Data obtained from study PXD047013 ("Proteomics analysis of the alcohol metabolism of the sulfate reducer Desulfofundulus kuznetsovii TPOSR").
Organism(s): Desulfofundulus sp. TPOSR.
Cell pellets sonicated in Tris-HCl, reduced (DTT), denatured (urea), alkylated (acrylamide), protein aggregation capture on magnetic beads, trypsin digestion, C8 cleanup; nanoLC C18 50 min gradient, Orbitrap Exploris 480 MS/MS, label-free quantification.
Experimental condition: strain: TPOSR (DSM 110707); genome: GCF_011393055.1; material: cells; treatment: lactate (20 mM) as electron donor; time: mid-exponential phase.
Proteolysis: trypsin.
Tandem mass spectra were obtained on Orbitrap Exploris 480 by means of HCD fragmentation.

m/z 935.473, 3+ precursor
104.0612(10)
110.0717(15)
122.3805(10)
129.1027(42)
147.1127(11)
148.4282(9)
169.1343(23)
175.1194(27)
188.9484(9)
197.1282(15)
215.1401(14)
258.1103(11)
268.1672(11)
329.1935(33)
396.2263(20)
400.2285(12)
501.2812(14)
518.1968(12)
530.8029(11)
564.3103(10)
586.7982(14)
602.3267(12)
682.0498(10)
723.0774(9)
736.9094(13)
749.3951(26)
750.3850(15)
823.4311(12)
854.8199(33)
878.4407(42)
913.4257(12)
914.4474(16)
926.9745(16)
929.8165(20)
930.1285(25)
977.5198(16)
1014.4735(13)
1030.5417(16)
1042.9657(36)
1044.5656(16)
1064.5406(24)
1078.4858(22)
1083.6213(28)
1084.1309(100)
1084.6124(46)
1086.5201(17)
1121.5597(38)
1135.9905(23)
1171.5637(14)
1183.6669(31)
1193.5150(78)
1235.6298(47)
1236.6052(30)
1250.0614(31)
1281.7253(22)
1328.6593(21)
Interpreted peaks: 175.1194 y1 +R; 329.1935 y3 +PG; 400.2285 y4 +A; 501.2812 y5 +T; 602.3267 y6 +T; 749.3951 y7 +F; 878.4407 y8 +E; 977.5198 y9 +V; 1064.5406 y10 +S; 1121.5597 y11 +G; 1086.5201 b10; 1328.6593 b12 +IE; 914.4474 b17^2+; 129.1027 a2
Peptide: GVGM[Oxidation]DIVRNQIEQINGSVEFTTAPGR (90%)
Modifications: oxidation on M4
Matched intensity: 27%
Cleavages seen: 12 of 25
Source protein: Chemotaxis protein CheA (SAMN02745219_02756, A0A1M6K131)
Order taken from the database: G1-Q10, I11-E12, Q13-N15, P24-G25